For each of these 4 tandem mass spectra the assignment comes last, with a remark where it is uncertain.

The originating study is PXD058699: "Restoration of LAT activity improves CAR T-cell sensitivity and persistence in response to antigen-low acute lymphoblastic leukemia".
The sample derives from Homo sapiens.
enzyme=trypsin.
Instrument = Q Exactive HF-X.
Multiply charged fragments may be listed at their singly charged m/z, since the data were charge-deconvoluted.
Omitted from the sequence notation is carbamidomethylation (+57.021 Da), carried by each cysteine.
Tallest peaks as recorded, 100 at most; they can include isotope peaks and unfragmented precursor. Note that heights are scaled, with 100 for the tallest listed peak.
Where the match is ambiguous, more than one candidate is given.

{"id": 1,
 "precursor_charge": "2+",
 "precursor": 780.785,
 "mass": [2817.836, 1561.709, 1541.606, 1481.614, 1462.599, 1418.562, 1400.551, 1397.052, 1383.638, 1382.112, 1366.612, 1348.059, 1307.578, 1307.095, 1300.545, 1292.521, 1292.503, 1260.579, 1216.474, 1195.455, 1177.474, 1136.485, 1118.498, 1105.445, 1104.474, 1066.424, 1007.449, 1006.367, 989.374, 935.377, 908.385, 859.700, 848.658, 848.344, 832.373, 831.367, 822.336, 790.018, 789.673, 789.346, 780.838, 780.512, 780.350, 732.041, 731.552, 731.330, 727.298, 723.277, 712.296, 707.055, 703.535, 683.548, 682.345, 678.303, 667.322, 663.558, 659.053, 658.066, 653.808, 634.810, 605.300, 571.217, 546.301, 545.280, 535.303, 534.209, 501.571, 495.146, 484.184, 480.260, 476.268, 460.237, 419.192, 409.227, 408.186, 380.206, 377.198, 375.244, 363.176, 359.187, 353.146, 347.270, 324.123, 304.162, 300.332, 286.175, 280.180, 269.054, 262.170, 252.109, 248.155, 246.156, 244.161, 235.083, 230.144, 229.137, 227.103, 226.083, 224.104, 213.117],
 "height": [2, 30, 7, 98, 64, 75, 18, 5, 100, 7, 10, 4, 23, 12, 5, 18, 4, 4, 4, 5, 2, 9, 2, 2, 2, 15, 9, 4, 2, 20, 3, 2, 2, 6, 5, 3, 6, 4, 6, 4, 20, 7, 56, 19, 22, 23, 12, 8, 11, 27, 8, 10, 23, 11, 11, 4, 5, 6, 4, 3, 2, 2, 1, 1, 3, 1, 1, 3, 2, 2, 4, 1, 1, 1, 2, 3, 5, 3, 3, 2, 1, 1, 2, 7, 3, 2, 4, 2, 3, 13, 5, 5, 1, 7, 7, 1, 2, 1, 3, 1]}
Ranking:
- TS(ph)PEMSNSNNDER - 65%
- T(ph)SPEMSNSNNDER - 25%
Peaks accounted for (best match):
935.38 → y8
1292.52 → y11
1066.42 → y9
304.16 → y2
848.34 → y7
1195.46 → y10
495.15 → b4
269.05 → b2
1177.47 → y10-H2O
419.19 → y3

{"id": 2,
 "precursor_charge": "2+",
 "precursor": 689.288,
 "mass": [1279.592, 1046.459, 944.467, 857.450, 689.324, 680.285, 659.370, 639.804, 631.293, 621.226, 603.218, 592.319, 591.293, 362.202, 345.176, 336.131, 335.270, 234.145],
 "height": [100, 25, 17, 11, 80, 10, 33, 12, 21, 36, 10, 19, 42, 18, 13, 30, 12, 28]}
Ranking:
- (pyro)-QSHSES(ph)PSLQSK - 75%
- (pyro)-QSHS(ph)ESPSLQSK - 15%
Peaks accounted for (best match):
621.23 → b6-H3PO4
659.37 → y6
336.13 → b3
234.15 → y2
1046.46 → b10-H3PO4
362.20 → y3
944.47 → y9-H3PO4
345.18 → y3-NH3
857.45 → y8-H3PO4
680.29 → p-H2O++

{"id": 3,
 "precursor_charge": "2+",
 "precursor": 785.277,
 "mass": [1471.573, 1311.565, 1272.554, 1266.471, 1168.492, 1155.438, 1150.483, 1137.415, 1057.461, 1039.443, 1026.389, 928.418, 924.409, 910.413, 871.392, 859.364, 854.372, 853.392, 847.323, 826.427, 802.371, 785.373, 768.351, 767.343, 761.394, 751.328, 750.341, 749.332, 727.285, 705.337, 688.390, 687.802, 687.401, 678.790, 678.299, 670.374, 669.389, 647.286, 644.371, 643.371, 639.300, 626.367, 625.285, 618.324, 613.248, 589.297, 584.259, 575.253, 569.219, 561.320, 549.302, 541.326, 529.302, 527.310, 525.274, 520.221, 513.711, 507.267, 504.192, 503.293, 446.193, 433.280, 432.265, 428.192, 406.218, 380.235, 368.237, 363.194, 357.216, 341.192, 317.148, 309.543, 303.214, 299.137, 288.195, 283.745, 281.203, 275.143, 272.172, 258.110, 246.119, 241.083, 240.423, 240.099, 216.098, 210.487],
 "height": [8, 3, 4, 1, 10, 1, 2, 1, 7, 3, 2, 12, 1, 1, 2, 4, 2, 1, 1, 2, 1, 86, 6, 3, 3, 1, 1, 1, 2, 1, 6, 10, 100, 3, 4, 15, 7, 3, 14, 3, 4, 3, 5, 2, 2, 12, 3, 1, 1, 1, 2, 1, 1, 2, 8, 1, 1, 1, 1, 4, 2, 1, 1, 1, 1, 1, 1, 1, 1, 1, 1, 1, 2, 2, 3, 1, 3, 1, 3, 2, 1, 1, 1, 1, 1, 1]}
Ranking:
- TSQEGS(ph)S(ph)DDAERK - 90%
Peaks accounted for:
503.29 → y4
1026.39 → y9-H3PO4
618.32 → y5
446.19 → b4
299.14 → b3-H2O
303.21 → y2
802.37 → y7-H3PO4
317.15 → b3
432.27 → y3
1155.44 → y10-H3PO4
513.71 → y9-H3PO4++

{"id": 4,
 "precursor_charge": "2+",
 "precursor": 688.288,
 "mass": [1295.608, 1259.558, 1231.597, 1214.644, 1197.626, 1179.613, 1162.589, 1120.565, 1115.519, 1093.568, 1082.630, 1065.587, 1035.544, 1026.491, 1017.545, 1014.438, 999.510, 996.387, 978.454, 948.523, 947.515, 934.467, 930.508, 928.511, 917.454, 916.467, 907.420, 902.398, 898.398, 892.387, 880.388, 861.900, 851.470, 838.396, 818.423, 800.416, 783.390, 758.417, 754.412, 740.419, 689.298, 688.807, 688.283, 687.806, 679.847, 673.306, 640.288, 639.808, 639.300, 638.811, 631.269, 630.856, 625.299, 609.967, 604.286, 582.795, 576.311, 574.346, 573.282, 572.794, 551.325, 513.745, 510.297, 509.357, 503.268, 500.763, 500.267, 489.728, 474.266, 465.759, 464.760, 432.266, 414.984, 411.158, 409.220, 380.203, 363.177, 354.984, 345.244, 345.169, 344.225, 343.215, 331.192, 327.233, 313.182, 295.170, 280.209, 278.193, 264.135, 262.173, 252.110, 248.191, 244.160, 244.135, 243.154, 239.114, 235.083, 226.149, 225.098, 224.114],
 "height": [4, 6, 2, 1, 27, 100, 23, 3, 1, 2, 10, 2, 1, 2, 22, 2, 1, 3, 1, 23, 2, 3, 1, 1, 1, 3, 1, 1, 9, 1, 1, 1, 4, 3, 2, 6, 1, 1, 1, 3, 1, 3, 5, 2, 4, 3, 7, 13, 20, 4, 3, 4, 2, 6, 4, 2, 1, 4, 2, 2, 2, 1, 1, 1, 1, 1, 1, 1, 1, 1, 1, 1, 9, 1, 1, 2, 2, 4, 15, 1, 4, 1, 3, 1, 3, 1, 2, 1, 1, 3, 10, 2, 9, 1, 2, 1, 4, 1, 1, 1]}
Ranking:
- NHKPS(ph)RS(ph)FSR - 35%
- NHKPS(ph)RSFS(ph)R - 35%
- NHKPSRS(ph)FS(ph)R - 20%
Peaks accounted for (best match):
639.30 → p-H3PO4++
639.81 → p-H3PO4++ 13C
252.11 → b2
898.40 → y7-H3PO4
688.28 → p++
235.08 → b2-NH3
996.39 → y7
631.27 → y9++
380.20 → b3
363.18 → b3-NH3
1026.49 → y8-H3PO4
513.75 → y8-H3PO4++
409.22 → y3
224.11 → a2